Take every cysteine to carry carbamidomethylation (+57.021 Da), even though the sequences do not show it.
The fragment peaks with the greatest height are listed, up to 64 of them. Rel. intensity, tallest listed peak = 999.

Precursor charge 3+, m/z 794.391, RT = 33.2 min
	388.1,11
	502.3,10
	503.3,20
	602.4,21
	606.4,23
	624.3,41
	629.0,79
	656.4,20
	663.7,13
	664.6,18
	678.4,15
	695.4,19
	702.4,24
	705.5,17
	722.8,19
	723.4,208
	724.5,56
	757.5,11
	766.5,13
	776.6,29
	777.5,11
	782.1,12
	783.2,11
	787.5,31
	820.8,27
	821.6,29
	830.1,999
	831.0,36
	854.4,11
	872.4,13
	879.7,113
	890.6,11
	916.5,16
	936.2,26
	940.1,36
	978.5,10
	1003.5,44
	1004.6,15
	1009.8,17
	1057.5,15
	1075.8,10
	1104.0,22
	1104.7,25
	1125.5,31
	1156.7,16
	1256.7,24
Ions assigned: 503.3 -> y4; 602.4 -> y5 +V; 787.5 -> y7 +GQ; 1003.5 -> y9 +SE; 1256.7 -> y12 +PGV; 629.0 -> y12^2+; 702.4 -> y13^2+ +M[Oxidation]; 830.1 -> y16^2+ +PSA; 879.7 -> y17^2+ +V; 936.2 -> y18^2+ +L; 624.3 -> b5; 723.4 -> b6 +V; 1125.5 -> b10; 940.1 -> b18^2+; 1104.0 -> b21^2+ +DNV; 606.4 -> b5-H2O; 1004.6 -> y9 isotope
Sequence: EYAFLVPSAM[Oxidation]PGVSEGQVDNVR
ID confidence: very high, 99%
Formula: C104H161N27O35S; Monoisotopic mass: 2380.1369 Da; Intensity explained: 77%; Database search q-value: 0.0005; From protein: UPF0603 protein Rv2345 (Rv2345, P9WFJ5); Residues: 107-128; Species: Mycobacterium tuberculosis; Neutral mass: 2380.151 Da

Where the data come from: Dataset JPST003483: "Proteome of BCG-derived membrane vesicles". Sample organism: Mycobacterium tuberculosis variant bovis BCG. Sample conditions: strain: BCG; material: membrane vesicles; extract: SDS-PAGE in-gel tryptic digest. Enzyme: trypsin. The data come from LTQ Orbitrap Velos Pro. Low-resolution MS/MS; allow 0.5 m/z on fragment masses.